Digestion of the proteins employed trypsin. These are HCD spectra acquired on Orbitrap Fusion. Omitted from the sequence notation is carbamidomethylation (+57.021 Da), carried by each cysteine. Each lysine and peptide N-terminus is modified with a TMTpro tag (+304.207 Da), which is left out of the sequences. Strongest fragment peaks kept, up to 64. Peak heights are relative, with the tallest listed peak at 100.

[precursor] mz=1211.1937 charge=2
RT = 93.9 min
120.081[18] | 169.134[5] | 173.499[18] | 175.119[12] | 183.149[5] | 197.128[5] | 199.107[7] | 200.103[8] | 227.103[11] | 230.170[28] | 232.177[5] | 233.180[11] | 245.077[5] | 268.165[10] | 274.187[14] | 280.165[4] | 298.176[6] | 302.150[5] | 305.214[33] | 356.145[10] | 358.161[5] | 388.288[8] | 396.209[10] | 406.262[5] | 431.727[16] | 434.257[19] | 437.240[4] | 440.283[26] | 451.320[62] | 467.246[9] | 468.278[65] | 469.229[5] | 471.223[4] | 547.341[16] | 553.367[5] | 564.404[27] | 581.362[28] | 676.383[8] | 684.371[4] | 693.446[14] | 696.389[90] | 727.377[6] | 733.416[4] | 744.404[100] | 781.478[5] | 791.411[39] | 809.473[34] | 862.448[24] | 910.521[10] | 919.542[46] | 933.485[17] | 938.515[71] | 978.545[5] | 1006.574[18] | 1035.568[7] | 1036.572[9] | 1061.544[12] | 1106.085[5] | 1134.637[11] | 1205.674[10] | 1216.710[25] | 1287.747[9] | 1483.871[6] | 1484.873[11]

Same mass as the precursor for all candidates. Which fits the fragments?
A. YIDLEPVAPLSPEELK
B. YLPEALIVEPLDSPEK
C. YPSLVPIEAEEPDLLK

The peptide is YIDLEPVAPLSPEELK (A).

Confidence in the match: 99%
Marked peaks: 696.389: b3, 938.515: b5, 468.278: b1, 451.320: y1, 919.542: y5, 809.473: b4, 305.214: intact tag, 581.362: b2, 564.404: y2, 440.283: a1, 1216.710: y8, 1006.574: y6, 693.446: y3, 227.103: int. EP, 1134.637: b7, 1205.674: b8, 910.521: a5, 268.165: int. PVA, 356.145: int. PEE, 1287.747: y9, 1036.572: b6 M+1, 199.107: int. EP-CO, 1035.568: b6, 298.176: int. PLS, 1483.871: y11, 169.134: int. PV-CO, 197.128: int. PV, 358.161: int. DLE, 781.478: a4, 553.367: a2, 469.229: int. PEEL, 280.165: int. PLS-H2O